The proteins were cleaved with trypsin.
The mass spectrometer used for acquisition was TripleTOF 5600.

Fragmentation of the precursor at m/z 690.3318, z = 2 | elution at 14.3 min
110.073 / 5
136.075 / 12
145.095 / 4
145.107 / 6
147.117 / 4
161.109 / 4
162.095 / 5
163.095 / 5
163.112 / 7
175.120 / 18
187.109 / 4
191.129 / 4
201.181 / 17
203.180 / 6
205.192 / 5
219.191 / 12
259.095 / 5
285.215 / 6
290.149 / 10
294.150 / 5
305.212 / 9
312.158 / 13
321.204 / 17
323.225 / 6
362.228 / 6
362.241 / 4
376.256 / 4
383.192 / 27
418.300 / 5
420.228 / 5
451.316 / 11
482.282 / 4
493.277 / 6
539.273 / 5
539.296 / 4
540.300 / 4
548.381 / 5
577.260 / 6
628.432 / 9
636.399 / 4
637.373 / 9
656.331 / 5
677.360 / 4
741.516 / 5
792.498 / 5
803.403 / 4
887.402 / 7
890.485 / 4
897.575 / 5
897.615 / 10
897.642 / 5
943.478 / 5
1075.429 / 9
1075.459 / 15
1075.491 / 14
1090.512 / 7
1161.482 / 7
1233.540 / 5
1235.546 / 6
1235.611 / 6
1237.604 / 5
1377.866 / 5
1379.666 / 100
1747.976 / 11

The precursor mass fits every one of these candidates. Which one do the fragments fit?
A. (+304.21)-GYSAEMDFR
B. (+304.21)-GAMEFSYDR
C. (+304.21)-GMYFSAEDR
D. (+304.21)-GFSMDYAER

Option C, (+304.21)-GMYFSAEDR. Per candidate, the matched b and y ions number 2 for A, 4 for B, 9 for C and 2 for D.

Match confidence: confident
Identified fragments: {"Imm-Y": 136.08, "y1": 175.12, "y2": 290.15, "cleaved tag": 305.21, "b1": 362.23, "b2": 493.28, "y5": 577.26, "b3": 656.33, "b4": 803.40, "y7": 887.40, "b6-H2O": 943.48, "b7": 1090.51, "p": 1379.67}